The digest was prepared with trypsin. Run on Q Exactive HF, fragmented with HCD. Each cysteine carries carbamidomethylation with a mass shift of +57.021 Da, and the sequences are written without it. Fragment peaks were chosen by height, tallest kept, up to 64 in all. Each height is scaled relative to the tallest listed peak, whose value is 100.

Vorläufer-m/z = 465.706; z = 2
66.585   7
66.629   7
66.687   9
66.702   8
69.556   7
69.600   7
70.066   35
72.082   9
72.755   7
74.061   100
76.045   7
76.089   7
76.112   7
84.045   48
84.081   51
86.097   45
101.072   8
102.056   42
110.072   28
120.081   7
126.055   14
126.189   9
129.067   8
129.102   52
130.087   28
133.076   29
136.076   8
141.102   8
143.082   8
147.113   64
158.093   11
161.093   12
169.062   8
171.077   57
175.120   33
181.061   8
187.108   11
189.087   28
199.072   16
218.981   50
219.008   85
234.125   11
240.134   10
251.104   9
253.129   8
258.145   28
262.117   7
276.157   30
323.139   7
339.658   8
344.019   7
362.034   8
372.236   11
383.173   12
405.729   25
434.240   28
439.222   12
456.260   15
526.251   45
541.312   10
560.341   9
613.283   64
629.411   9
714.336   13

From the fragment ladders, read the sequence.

The precursor sits at m/z 465.706 with charge 2+, so the neutral mass is 929.397 Da.

y ions in order from the C-terminus, measured from water plus a proton (19.018):
y1 147.113: +128.095 = K
y2 276.157: +129.044 = E
y3 439.222: +163.065 = Y
y4 526.251: +87.029 = S
y5 613.283: +87.032 = S
y6 714.336: +101.053 = T
Interval from the last y ion to the full peptide (MH+): 216.07 = a gap consistent with D + T, or E + S

What the steps support is <216.07>TSSYEK; they leave the rest open.

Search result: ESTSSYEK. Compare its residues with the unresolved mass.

ES weighs 216.075, for the gap of 216.07.
Calculated mass 929.398 Da; observed 929.397 Da.

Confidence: 99%
What each peak is: 147.113 y1+ | 276.157 y2+ | 439.222 y3+ | 526.251 y4+ | 613.283 y5+ | 714.336 y6+ | 129.102 y1-H2O+ | 130.087 y1-NH3+ | 258.145 y2-H2O+ | 199.072 b2-H2O+ | 102.056 a1+ | 189.087 a2+ | 74.061 imm(T) | 84.045 imm(E-H2O) | 84.081 imm(K-NH3) | 136.076 imm(Y)